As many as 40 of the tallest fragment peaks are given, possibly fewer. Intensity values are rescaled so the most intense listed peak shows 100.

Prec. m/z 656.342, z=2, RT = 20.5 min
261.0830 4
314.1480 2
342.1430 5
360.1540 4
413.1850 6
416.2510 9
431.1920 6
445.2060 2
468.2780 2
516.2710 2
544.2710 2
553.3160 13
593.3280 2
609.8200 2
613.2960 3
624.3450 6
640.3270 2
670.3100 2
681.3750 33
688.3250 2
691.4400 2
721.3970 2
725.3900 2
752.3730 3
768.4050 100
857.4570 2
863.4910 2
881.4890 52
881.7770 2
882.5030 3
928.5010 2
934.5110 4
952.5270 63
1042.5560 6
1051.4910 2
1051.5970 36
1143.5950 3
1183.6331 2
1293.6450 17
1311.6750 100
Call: EMVALSGAHALGR
How sure: 0.99
Mods: none; Formula: C55H94N18O17S; Explained intensity: 85%; Source protein: Peroxidase (PDIGIT_LOCUS11317, A0A9W4ULI4); Order taken from the database: E1-M2, H9-R13
Assigned peaks: 342.1430 b3-H2O, 360.1540 b3, 413.1850 b4-H2O, 431.1920 b4, 544.2710 b5, 553.3160 y5, 613.2960 b6-H2O, 624.3450 y6, 670.3100 b7-H2O, 681.3750 y7, 688.3250 b7, 768.4050 y8, 881.4890 y9, 934.5110 y10-H2O, 952.5270 y10, 1051.5970 y11, 1311.6750 p

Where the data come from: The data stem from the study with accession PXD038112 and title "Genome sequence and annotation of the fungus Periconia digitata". Taxon: Periconia digitata. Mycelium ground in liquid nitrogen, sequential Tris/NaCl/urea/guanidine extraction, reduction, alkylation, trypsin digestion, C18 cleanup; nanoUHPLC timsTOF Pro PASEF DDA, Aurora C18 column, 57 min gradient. The sample: strain: Y3 (CNCM I-4278); material: mycelium. The sample was digested using trypsin. The data come from timsTOF Pro.